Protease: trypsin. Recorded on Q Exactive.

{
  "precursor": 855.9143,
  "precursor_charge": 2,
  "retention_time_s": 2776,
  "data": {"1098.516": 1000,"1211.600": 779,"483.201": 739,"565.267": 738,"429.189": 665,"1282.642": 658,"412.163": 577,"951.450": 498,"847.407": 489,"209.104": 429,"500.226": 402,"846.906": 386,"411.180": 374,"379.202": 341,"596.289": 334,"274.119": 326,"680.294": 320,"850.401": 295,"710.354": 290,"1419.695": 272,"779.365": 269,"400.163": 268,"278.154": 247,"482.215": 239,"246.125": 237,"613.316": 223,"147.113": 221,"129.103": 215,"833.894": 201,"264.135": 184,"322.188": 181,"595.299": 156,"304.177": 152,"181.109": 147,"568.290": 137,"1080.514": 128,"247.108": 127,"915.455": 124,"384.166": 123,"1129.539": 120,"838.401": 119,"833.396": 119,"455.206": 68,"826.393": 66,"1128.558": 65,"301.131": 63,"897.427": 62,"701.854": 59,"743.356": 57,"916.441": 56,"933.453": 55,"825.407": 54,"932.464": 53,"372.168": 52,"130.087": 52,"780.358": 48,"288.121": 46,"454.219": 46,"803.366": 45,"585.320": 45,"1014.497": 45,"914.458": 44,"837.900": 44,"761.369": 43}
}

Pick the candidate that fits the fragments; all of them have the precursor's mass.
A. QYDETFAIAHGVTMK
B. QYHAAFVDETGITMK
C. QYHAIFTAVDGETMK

Result: C, QYHAIFTAVDGETMK. Match counts for b and y ions: 5 for A, 9 for B and 17 for C.

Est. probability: 0.99
Fragment assignments: 129.103: y1-H2O, 130.087: y1-NH3, 147.113: y1, 181.109: int HA-CO, 209.104: int HA, 264.135: a2, 274.119: b2-H2O, 278.154: y2, 288.121: int GET, 301.131: int YH, 322.188: int HAI, 372.168: int YHA, 379.202: y3, 411.180: b3-H2O, 412.163: b3-NH3, 429.189: b3, 482.215: b4-H2O, 483.201: b4-NH3, 500.226: b4, 565.267: y5, 585.320: a5, 595.299: b5-H2O, 596.289: b5-NH3, 613.316: b5, 680.294: y6, 710.354: y13++, 743.356: b6-NH3, 779.365: y7, 846.906: prec-H2O++, 847.407: prec-NH3++, 850.401: y8, 914.458: b8-H2O, 932.464: b8, 951.450: y9, 1080.514: y10-H2O, 1098.516: y10, 1128.558: b10-H2O, 1129.539: b10-NH3, 1211.600: y11, 1282.642: y12, 1419.695: y13